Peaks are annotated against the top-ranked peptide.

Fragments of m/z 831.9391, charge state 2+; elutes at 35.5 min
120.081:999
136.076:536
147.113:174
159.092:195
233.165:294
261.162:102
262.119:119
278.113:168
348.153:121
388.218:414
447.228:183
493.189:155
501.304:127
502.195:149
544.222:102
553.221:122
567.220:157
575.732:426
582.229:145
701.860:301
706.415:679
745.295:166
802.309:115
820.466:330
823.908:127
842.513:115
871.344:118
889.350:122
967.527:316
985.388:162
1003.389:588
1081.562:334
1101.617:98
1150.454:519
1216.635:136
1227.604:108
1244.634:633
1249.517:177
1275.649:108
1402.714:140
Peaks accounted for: 120.081 imm(F), 388.218 y_4, 701.860 y_12^2+, 233.165 a_2, 159.092 imm(W), 147.113 y_1, 1402.714 y_12, 1216.635 y_11, 501.304 y_5, 842.513 y_8, 1275.649 b_10, 261.162 b_2, 1101.617 y_10
Top candidate: FIWDMQNVKLPSGK (confidence 99%)
PTMs: none
Theoretical neutral mass: 1661.8599 Da
Mass error: +2.2 ppm
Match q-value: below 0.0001
From protein: Putative aminopeptidase (Celly_0601, F0RAP3)
Protein positions: 336-349
Order not fixed by the main ion series: F1-I2, M5-Q6, N7-K9, P11-G13

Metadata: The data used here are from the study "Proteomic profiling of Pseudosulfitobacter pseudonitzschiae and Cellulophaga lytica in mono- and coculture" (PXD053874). Organisms in this study: Cellulophaga lytica and Pseudosulfitobacter pseudonitzschiae. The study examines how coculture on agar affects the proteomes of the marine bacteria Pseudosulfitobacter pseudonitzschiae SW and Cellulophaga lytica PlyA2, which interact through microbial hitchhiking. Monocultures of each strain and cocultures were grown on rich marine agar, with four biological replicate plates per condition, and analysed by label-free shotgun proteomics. Sample details: material: cells from agar colonies; medium: RMAR agar (1.2% agar). The enzyme used for digestion was trypsin. MS2 spectra: HCD, acquired on Orbitrap Exploris 480.